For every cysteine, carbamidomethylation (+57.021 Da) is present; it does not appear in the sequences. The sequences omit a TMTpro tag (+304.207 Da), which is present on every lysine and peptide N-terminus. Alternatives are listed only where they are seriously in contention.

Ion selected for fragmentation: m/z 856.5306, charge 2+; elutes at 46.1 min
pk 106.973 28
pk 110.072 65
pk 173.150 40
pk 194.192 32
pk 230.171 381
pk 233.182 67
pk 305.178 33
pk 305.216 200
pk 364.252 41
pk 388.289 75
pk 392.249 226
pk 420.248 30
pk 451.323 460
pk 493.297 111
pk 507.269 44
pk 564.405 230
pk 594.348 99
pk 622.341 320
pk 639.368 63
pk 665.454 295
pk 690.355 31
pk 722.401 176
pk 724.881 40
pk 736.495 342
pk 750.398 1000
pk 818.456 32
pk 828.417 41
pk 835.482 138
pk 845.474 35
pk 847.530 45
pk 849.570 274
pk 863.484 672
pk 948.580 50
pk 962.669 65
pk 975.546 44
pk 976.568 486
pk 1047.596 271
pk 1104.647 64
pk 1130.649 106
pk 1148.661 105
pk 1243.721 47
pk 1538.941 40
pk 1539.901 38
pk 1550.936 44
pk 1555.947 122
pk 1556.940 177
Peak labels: y1 +K 451.323 | y2 +L 564.405 | y3 +T 665.454 | y4 +A 736.495 | y5 +L 849.570 | y6 +I 962.669 | b1 +S 392.249 | b2 +T 493.297 | b3 +E 622.341 | b4 +Q 750.398 | b5 +I 863.484 | b6 +L 976.568 | b7 +A 1047.596 | b8 +T 1148.661 | b5-H2O 845.474 | b8-H2O 1130.649 | b9-H2O 1243.721 | a1 364.252 | a3 594.348 | a4 722.401 | a6 948.580 | prec-H2O(2+) 847.530 | whole tag 305.216
Peptide call: STEQILATLK
Conf.: firm, 99%
Modified residues: only the fixed ones | Elemental formula: C64[13C]14H136N14[15N]4O23 | Mass error: +5.2 ppm | Intensity explained: 77% | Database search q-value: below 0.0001 | Protein's organism: Mus musculus | Order not shown by the fragments: none

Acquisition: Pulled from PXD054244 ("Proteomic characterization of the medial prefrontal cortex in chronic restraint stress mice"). The specimen is from Mus musculus. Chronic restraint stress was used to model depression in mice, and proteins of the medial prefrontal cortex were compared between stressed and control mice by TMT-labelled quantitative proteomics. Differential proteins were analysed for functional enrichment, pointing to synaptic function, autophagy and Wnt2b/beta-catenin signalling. Recorded for this sample: material: medial prefrontal cortex. The peptides result from digestion with trypsin. The data come from Orbitrap Fusion Lumos.